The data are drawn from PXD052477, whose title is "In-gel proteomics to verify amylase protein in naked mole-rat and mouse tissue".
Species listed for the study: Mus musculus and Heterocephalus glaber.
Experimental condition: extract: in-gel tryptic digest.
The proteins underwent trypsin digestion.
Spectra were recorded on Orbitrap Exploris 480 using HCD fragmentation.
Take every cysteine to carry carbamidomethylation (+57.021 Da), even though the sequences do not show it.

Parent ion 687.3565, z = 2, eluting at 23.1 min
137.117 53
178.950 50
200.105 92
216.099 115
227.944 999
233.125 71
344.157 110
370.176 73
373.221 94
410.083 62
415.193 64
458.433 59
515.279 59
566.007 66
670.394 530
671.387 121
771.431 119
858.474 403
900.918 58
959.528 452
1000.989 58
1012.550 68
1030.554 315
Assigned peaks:
mz,ion
373.221,y3 +PTR
670.394,y6 +PLS
771.431,y7 +T
858.474,y8 +S
959.528,y9 +T
1030.554,y10 +A
216.099,b3 +SGA
344.157,b4 +Q
415.193,b5 +A
1012.550,y10-H2O
200.105,int(AQ)
Peptide candidates:
1. SGAQATSTPLSPTR [99%]
Calculated monoisotopic mass: 1372.6947 Da
Share of listed intensity explained: 58%
Cleavages seen: 7 of 13
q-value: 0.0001
From protein: Prelamin-A/C (Lmna, A0A0A7HUF5)
Protein positions: 12-25
Taxon: Heterocephalus glaber
Neutral mass: 1372.698 Da
Order not shown by the fragments: S1-A3, P9-S11, P12-R14